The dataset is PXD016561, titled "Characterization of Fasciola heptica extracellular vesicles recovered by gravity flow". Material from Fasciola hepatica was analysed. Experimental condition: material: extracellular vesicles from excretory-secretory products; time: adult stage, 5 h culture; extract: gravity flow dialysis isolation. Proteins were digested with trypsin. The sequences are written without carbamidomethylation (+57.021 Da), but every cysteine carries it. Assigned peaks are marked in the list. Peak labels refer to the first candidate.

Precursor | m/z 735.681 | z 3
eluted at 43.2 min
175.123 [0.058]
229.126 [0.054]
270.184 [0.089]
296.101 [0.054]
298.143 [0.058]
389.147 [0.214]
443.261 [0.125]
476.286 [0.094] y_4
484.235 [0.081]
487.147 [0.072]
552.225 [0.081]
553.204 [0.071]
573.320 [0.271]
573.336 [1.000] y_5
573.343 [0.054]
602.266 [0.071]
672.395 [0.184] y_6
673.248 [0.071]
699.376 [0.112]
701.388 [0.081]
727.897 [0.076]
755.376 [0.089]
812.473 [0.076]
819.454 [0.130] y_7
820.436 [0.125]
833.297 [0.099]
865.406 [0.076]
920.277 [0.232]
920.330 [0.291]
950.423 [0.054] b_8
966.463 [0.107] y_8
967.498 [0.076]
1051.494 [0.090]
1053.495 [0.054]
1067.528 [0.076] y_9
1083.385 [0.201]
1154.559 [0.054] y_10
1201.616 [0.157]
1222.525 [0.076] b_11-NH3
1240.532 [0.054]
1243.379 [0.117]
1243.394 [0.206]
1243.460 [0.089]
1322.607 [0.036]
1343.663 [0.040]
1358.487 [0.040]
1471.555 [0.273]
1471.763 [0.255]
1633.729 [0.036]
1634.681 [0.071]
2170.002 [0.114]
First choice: KFEEQNSSTSTM(+15.99)M(+15.99)VPSITR
Match confidence: 90%
Could also be: none found
Molecular formula: C90H149N25O35S2; Theoretical neutral mass: 2204.0089 Da; Matched intensity: 28%; Backbone bonds with an ion: 8 of 18; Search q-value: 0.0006; Source protein: Eukaryotic translation initiation factor 5A (D915_004397, A0A4E0RZH4); Position in protein: 97-115; Taxon: Fasciola hepatica; Measured neutral mass: 2204.021 Da; Order not fixed by the main ion series: K1-S8, S16-R19